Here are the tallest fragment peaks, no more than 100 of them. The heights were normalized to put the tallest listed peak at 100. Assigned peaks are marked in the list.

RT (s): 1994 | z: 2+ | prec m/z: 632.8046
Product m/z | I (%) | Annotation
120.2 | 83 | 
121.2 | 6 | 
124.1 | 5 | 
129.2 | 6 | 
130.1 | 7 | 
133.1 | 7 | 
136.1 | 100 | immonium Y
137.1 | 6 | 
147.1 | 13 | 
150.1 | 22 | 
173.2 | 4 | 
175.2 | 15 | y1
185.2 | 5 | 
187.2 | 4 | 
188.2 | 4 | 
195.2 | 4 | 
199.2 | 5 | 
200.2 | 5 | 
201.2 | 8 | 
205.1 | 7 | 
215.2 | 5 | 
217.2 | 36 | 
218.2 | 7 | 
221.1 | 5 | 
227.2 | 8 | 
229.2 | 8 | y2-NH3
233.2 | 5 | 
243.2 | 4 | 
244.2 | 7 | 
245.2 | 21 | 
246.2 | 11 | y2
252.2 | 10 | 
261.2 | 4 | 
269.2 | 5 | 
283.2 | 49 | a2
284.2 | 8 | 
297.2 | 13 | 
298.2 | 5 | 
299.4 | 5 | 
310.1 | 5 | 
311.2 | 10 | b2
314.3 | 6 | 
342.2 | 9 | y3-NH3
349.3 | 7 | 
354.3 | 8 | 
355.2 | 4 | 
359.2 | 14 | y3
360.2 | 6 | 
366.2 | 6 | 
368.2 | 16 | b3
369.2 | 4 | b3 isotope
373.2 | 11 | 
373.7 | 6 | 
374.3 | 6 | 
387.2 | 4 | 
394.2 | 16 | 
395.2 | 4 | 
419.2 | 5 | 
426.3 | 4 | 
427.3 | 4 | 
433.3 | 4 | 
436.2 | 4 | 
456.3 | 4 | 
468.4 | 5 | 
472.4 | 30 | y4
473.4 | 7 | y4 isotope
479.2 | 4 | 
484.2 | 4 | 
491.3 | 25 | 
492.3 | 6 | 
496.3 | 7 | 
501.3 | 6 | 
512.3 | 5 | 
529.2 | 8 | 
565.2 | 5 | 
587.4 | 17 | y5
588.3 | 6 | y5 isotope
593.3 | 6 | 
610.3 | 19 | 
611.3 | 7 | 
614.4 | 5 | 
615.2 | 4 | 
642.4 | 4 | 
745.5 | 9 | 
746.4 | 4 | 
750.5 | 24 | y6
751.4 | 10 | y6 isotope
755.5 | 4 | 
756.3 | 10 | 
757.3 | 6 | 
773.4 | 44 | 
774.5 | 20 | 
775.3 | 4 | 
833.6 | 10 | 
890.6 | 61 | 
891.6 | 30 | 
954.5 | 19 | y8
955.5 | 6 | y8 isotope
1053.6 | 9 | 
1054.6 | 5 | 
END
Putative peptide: FYGM(ox)YDILAR
Confidence: 0.99
Calculated monoisotopic mass: 1263.5958 Da
Intensity explained: 31%
Bond coverage: 8 of 9
Organism: Apis mellifera
Residues whose order the peaks leave open: F1-Y2

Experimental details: Material from Apis mellifera was analysed. Recorded for this sample: material: hemocytes; extract: cell-surface tryptic shaving peptides. Digestion enzyme: trypsin. Mass spectrometer Orbitrap Exploris 240, fragmentation HCD. The fragment scans are low resolution (about ±0.5 m/z).